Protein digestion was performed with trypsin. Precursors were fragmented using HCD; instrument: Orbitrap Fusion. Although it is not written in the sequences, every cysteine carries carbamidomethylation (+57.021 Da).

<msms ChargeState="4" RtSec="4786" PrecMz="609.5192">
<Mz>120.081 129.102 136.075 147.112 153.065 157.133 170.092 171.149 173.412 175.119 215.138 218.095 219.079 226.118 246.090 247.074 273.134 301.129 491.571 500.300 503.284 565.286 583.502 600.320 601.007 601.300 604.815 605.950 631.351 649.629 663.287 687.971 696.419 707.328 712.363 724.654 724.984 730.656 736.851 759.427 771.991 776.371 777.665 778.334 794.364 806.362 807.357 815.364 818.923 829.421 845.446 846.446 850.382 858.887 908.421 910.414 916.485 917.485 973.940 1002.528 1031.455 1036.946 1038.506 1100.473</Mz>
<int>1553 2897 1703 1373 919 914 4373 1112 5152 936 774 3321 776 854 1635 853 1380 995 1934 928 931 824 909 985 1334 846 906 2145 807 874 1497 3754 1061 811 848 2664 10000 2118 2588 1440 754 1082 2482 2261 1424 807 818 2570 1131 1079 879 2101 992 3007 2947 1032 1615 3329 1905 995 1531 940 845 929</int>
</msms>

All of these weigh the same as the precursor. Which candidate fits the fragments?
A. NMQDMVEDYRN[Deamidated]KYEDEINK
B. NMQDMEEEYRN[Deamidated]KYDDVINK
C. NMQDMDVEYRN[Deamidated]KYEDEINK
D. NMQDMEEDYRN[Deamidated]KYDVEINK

A fits best. b and y ions matched to peaks: 16 for A, 9 for B, 14 for C and 10 for D.

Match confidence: high
What each peak is: 129.102 y1-H2O, 136.075 Y immonium, 147.112 y1, 218.095 a2, 246.090 b2, 491.571 y11+++, 503.284 y4, 605.950 y14+++, 649.629 y15+++, 687.971 y16+++, 730.656 y17+++, 736.851 y11++, 794.364 y12++, 850.382 y13-NH3++, 858.887 y13++, 908.421 y14++, 910.414 y7, 973.940 y15++, 1031.455 y16++, 1038.506 y8